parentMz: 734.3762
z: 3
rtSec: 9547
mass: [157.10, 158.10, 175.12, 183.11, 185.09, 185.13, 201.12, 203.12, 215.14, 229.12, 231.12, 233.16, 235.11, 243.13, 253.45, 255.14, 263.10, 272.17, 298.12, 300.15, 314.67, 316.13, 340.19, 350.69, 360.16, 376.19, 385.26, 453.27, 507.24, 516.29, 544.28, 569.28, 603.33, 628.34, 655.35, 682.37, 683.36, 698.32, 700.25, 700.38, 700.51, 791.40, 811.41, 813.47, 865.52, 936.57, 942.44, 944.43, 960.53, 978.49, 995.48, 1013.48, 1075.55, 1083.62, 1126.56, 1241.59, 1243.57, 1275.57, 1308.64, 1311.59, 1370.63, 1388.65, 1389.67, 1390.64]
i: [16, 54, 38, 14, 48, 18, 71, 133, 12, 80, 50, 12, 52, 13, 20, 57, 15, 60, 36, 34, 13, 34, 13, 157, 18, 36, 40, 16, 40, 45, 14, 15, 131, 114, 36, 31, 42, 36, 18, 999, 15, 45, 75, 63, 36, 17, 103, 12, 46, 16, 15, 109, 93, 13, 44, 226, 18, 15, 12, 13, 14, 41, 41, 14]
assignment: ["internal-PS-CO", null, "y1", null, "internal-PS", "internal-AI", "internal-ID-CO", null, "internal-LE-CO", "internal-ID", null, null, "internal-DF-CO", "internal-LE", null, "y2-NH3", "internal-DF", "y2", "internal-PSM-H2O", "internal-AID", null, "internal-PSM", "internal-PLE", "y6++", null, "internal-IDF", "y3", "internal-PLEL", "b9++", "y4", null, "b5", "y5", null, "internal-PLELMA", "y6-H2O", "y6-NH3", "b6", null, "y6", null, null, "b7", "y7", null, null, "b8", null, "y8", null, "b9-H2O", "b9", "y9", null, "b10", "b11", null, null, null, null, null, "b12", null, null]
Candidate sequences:
1. C[Pyro-carbamidomethyl]SKPLELMAIDFLPSMLPR [moderate]

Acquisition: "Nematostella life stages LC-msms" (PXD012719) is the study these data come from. Sample source (organism): Nematostella vectensis. Cleavage enzyme: trypsin. Mass spectrometer: Q Exactive. Fragmentation method: HCD.